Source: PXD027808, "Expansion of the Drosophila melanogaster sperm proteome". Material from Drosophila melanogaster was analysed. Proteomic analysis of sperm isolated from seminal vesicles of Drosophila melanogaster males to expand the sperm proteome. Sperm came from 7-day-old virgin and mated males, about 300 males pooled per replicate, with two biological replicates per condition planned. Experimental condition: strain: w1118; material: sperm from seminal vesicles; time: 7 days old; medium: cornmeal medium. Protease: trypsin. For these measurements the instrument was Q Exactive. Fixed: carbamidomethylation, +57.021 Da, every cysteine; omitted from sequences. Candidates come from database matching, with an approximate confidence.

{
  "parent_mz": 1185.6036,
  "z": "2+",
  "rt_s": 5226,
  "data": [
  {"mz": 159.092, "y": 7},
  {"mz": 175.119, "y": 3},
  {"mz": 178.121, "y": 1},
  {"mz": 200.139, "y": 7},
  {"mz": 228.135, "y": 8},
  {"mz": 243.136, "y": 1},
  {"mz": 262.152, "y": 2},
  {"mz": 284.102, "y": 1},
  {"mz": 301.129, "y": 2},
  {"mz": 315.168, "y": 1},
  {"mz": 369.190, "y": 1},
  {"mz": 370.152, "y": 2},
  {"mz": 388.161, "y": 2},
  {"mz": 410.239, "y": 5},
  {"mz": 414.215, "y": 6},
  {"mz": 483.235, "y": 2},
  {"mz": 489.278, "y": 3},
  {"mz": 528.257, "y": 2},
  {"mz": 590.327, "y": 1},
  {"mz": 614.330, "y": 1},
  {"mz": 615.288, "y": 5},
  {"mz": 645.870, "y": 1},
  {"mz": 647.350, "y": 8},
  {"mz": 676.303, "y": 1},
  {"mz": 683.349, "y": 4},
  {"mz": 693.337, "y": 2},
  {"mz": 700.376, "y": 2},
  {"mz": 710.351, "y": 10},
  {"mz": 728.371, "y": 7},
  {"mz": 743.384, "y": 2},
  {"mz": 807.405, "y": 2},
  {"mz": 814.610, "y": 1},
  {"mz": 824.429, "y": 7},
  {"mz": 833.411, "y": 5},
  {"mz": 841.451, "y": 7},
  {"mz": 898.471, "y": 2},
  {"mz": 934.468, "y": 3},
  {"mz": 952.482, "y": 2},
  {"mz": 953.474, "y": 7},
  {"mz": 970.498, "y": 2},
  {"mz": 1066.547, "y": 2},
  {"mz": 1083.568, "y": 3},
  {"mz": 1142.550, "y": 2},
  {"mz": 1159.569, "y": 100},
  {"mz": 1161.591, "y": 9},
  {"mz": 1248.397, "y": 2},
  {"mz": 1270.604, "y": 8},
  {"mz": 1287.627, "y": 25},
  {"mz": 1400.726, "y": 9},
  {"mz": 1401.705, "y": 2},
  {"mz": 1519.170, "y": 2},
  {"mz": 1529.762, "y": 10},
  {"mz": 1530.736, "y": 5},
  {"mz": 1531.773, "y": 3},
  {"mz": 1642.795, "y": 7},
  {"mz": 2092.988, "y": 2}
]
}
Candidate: NIWNSLIELQPQTGEGTGGISR (99%)
Modified residues: none
Formula: C102H164N30O35
Error: -2.1 ppm
Bonds covered: 16 of 21
Precursor neutral mass: 2369.193 Da
Residues whose order the peaks leave open: N1-I2, P11-Q12, G14-E15, G18-I20
Explained peaks:
159.092	imm. W
175.119	y1
200.139	a2
228.135	b2
243.136	int(IE)
262.152	y2
301.129	int(WN)
315.168	int(NSL)
370.152	int(WNS-H2O)
388.161	int(WNS)
414.215	b3
489.278	y5
528.257	b4
590.327	y6
615.288	b5
647.350	y7
700.376	a6
710.351	b6-H2O
728.371	b6
824.429	b7-NH3
833.411	y9
841.451	b7
934.468	y10
952.482	b8-H2O
953.474	b8-NH3
970.498	b8
1066.547	b9-NH3
1083.568	b9
1142.550	y12-NH3
1159.569	y12
1270.604	y13-NH3
1287.627	y13
1400.726	y14
1529.762	y15